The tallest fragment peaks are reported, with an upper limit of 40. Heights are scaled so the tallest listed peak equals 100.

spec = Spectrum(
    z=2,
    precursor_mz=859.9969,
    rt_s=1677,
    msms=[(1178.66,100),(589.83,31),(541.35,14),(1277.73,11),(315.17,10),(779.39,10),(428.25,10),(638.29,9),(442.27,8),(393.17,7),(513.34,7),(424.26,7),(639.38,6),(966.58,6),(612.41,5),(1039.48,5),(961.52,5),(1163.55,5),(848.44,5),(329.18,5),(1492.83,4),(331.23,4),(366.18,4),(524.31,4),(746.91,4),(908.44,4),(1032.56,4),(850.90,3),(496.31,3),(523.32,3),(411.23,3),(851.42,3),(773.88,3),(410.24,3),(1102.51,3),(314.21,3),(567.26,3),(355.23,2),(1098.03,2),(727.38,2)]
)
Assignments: y3 (331.23), y6 (612.41), y7 (966.58), y9 (1178.66), y9++ (589.83), y10 (1277.73), y10++ (639.38), y12 (1492.83), y12++ (746.91), b3 (314.21), b4 (442.27), b4-H2O (424.26), b5-H2O (523.32), b5-NH3 (524.31), int. SQV (315.17), int. LSQ (329.18), int. LSQV (428.25), int. PDK[+226.0776] (567.26), int. PDK[+226.0776]A (638.29), int. PDK[+226.0776]API (848.44)
Plausible peptides: {"LLSQVPDK[+226.0776]APIIAK": 0.90}
Mods: biotinylation on K8
Elemental formula: C79H135N19O21S
Precursor mass error: -0.5 ppm
Explained intensity: 72%
Bond coverage: 7 of 13
Observed mass: 1717.979 Da

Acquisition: The biological source of the sample is Myxococcus xanthus. The sample: material: cells; treatment: biotin 100 µM and cephalexin 35 µg/ml; time: 4 h; medium: 1% CTT liquid medium; extract: streptavidin enrichment of biotinylated proteins, on-bead tryptic digest. enzyme=trypsin. The instrument was Orbitrap Exploris 480, and the fragmentation method was HCD.